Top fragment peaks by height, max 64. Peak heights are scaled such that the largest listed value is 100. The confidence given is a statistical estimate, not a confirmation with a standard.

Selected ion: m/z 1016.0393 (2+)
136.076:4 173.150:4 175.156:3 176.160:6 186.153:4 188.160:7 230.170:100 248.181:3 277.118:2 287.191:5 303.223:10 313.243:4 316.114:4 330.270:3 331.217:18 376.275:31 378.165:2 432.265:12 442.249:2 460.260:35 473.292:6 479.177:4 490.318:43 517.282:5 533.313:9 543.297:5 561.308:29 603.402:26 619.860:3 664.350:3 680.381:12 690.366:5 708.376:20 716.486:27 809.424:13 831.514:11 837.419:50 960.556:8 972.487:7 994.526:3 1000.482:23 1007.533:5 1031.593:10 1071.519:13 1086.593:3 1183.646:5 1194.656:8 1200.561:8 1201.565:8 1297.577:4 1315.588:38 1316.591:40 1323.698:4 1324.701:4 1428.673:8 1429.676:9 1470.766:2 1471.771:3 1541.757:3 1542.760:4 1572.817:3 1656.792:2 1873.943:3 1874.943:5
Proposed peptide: (+229.16)-TETFEYAEDIINK(+229.16)
Confidence: 0.99
Modified residues: a TMT 6/10/11-plex tag on the N-terminus and a TMT 6/10/11-plex tag on K13
Molecular formula: C86[13C]8H145N17[15N]2O30
Calculated mass: 2030.0614 Da
Mass error: +1.3 ppm
Intensity explained: 90%
Backbone bonds with an ion: 12 of 12
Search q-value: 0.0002
Taxon: Drosophila melanogaster
Fragment matches: [(136.076, "Y immonium"), (230.170, "intact tag"), (277.118, "internal FE"), (303.223, "a(1)"), (316.114, "internal AED"), (331.217, "b(1)"), (376.275, "y(1)"), (378.165, "internal ETF"), (432.265, "a(2)"), (442.249, "b(2)-H2O"), (460.260, "b(2)"), (473.292, "y(2)-NH3"), (479.177, "internal YAED"), (490.318, "y(2)"), (533.313, "a(3)"), (543.297, "b(3)-H2O"), (561.308, "b(3)"), (603.402, "y(3)"), (680.381, "a(4)"), (690.366, "b(4)-H2O"), (708.376, "b(4)"), (716.486, "y(4)"), (809.424, "a(5)"), (831.514, "y(5)"), (837.419, "b(5)"), (960.556, "y(6)"), (972.487, "a(6)"), (1000.482, "b(6)"), (1007.533, "prec-NH3^2"), (1031.593, "y(7)"), (1071.519, "b(7)"), (1194.656, "y(8)"), (1200.561, "b(8)"), (1201.565, "b(8) isotope"), (1297.577, "b(9)-H2O"), (1315.588, "b(9)"), (1316.591, "b(9) isotope"), (1323.698, "y(9)"), (1324.701, "y(9) isotope"), (1428.673, "b(10)"), (1429.676, "b(10) isotope"), (1470.766, "y(10)"), (1471.771, "y(10) isotope"), (1541.757, "b(11)"), (1542.760, "b(11) isotope")]

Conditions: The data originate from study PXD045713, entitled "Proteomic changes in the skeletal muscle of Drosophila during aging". The sample was obtained from Drosophila melanogaster. Digestion was done with trypsin. Measured on Orbitrap Fusion (HCD).